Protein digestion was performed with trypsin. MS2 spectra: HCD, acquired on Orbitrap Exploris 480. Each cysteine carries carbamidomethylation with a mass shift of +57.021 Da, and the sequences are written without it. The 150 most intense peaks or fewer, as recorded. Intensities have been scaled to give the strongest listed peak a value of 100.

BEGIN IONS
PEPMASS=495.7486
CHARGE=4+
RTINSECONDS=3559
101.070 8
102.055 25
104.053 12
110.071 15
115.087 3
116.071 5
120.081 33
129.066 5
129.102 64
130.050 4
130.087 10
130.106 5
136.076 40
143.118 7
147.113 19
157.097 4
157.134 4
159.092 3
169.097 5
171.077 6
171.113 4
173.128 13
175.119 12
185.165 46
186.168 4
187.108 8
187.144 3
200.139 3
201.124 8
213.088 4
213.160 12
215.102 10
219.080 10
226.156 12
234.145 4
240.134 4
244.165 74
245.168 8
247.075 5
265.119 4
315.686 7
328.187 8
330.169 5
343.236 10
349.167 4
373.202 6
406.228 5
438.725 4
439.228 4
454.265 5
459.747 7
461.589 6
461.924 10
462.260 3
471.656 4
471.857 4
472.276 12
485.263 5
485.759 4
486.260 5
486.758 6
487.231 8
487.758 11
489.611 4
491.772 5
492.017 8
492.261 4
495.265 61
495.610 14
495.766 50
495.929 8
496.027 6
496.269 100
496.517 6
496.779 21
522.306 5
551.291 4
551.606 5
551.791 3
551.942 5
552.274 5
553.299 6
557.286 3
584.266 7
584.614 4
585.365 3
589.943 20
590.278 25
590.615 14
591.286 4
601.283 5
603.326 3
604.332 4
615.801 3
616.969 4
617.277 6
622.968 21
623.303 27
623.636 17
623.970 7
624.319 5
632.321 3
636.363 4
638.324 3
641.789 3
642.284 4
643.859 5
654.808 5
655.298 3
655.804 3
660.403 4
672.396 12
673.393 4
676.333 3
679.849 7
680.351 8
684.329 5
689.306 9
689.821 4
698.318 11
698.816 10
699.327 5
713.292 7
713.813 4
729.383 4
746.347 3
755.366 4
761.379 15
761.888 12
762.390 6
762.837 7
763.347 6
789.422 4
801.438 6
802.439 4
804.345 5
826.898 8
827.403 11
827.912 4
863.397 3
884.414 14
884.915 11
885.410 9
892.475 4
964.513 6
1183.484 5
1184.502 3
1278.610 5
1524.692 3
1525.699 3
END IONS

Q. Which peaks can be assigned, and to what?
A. 102.055 -> imm E; 104.053 -> imm M; 110.071 -> imm H; 129.102 -> y1-18; 130.087 -> y1-17; 130.106 -> y1-18 iso1; 136.076 -> imm Y; 147.113 -> y1; 173.128 -> int(SI-28); 185.165 -> a2; 186.168 -> a2 iso1; 187.108 -> int(VD-28); 201.124 -> int(SI); 213.160 -> b2; 215.102 -> int(VD); 219.080 -> int(DM-28); 226.156 -> y2-18; 244.165 -> y2; 245.168 -> y2 iso1; 247.075 -> int(DM); 328.187 -> b3; 343.236 -> y3; 454.265 -> y4-18; 472.276 -> y4; 551.291 -> y9^2+; 551.606 -> y13^3+; 551.791 -> y9^2+ iso1; 551.942 -> y13^3+ iso1; 552.274 -> y13^3+ iso2; 585.365 -> y5; 589.943 -> y14^3+; 590.278 -> b9^2+; 615.801 -> y10^2+; 622.968 -> y15^3+; 623.303 -> y15^3+ iso1; 623.636 -> y15^3+ iso2; 623.970 -> y15^3+ iso3; 654.808 -> b10^2+; 672.396 -> y6; 679.849 -> y11^2+; 680.351 -> y11^2+ iso1; 689.306 -> b11-18^2+; 698.318 -> b11^2+; 698.816 -> b11^2+ iso1; 746.347 -> b12-17^2+; 761.379 -> y12^2+; 801.438 -> y7; 802.439 -> y7 iso1; 826.898 -> y13^2+; 827.403 -> y13^2+ iso1; 827.912 -> y13^2+ iso2; 884.414 -> y14^2+; 884.915 -> y14^2+ iso1; 885.410 -> y14^2+ iso2; 964.513 -> y8

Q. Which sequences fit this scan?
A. LVDMYKEHYESIEVPK
Conf.: 99%

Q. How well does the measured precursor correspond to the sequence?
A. The error is -2.9 ppm, given a calculated m/z of 495.7500.

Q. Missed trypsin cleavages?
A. 1; cleavage was missed after K6.